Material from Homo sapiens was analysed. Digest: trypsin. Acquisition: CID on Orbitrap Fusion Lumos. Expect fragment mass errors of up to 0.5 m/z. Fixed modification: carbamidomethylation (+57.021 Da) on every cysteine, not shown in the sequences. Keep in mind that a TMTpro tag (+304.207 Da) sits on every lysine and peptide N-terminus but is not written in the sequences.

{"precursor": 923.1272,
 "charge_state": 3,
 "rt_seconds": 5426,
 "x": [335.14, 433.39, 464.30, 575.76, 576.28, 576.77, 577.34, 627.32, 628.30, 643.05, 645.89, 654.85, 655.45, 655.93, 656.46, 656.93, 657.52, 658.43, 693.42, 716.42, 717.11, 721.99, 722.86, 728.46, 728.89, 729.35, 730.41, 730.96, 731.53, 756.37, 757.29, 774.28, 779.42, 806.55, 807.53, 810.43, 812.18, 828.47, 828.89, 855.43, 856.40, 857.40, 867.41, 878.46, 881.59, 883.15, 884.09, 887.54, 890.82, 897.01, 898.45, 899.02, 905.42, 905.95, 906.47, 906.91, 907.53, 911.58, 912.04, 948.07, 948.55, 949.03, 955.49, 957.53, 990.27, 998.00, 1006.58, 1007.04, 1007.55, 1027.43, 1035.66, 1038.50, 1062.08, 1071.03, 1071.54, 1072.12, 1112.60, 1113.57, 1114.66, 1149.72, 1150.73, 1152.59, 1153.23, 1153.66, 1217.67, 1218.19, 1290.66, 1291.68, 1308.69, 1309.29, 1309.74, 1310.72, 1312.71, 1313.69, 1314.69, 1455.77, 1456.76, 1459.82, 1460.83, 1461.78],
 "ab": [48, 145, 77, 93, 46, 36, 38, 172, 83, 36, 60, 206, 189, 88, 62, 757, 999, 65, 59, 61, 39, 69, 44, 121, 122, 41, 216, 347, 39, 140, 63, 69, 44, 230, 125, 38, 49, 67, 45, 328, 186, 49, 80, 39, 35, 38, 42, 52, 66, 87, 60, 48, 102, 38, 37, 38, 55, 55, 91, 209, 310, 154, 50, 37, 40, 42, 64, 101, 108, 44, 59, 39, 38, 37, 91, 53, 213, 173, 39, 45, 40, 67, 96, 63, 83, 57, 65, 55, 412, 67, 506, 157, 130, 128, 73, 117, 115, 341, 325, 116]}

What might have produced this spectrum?
QPYITQNYFPVGTVVEYECR, 99%

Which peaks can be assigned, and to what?
mz,ion
335.14,y2
464.30,y3
627.32,y4
756.37,y5
855.43,y6
1112.60,y9
1308.69,y11
654.85,y11++
1455.77,y12
728.46,y12++
433.39,b1
693.42,b3
806.55,b4
1035.66,b6
1149.72,b7
1312.71,b8
656.93,b8++
1459.82,b9
730.41,b9++
828.47,b11++
1007.04,b15++
1071.54,b16++
1290.66,y11-H2O
948.07,b14-H2O++
628.30,y4 iso1
757.29,y5 iso1
807.53,b4 iso1
856.40,y6 iso1
1113.57,y9 iso1
1150.73,b7 iso1
1313.69,b8 iso1
1456.76,y12 iso1
1460.83,b9 iso1

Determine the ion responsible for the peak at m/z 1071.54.
Identity of m/z 1071.54: b16++ - the first 16 residues (QPYITQNYFPVGTVVE), charge 2+.